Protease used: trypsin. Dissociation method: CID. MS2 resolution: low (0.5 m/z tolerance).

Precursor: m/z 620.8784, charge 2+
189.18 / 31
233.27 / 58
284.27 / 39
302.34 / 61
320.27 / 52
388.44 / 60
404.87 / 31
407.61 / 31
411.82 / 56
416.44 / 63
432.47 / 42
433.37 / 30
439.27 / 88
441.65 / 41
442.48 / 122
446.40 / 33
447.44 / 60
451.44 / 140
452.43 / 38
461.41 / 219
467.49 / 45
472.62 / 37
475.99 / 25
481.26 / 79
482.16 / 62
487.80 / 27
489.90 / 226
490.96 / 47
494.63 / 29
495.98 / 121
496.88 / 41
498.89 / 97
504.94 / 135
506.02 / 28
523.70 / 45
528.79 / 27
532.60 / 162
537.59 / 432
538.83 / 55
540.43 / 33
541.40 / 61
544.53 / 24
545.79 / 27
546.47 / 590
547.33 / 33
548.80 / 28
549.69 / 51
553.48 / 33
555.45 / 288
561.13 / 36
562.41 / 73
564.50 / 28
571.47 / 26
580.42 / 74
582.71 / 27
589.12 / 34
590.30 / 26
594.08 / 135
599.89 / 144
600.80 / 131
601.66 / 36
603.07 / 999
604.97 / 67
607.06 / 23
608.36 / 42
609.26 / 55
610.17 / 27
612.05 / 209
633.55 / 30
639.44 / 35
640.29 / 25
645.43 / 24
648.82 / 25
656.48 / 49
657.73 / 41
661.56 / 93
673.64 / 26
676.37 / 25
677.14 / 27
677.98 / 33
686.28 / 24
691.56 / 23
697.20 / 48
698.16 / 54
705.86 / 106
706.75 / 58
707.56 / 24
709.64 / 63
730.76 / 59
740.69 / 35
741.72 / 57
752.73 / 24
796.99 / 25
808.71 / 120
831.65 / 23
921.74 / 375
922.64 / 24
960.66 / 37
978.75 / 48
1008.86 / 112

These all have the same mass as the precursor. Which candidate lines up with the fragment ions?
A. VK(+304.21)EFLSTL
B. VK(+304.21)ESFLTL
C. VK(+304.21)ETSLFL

Answer: A
Ion types: b and y; matched: 15 for A, 9 for B and 7 for C.

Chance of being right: 99%
What each peak is: 233.27 (y2+), 302.34 (y3-H2O+), 320.27 (y3+), 461.41 (b5++), 504.94 (b6++), 532.60 (b2+), 546.47 (b7-H2O++), 555.45 (b7++), 580.42 (y5+), 612.05 (precursor-H2O++), 633.55 (a3+), 661.56 (b3+), 691.56 (y6-H2O+), 709.64 (y6+), 808.71 (b4+), 921.74 (b5+), 922.64 (b5+ iso1), 1008.86 (b6+)